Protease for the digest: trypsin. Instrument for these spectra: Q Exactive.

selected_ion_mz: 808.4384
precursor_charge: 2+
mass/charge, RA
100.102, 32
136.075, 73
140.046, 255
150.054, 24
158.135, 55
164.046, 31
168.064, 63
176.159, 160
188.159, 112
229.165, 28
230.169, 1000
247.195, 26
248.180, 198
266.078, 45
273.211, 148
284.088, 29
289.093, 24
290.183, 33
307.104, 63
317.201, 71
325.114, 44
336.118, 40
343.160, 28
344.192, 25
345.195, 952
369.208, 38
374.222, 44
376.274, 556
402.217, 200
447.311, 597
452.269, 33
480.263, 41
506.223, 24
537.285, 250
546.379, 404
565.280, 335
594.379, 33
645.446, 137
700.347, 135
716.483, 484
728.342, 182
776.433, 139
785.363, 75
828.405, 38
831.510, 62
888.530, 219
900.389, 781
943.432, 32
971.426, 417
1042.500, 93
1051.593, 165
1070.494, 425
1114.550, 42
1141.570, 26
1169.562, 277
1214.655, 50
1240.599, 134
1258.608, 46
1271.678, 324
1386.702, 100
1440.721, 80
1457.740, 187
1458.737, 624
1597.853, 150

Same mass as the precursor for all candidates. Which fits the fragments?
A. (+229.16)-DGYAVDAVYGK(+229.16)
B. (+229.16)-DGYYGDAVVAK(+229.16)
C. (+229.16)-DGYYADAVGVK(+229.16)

Answer: B

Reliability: almost certain
Peaks accounted for:
mz,ion
136.075,immonium Y
230.169,whole tag
317.201,a1
336.118,internal YGD
343.160,internal GDAV
345.195,b1
374.222,a2
376.274,y1
402.217,b2
447.311,y2
537.285,a3
546.379,y3
565.280,b3
645.446,y4
700.347,a4
716.483,y5
728.342,b4
785.363,b5
831.510,y6
888.530,y7
900.389,b6
943.432,a7
971.426,b7
1042.500,a8
1051.593,y8
1070.494,b8
1141.570,a9
1169.562,b9
1214.655,y9
1240.599,b10
1271.678,y10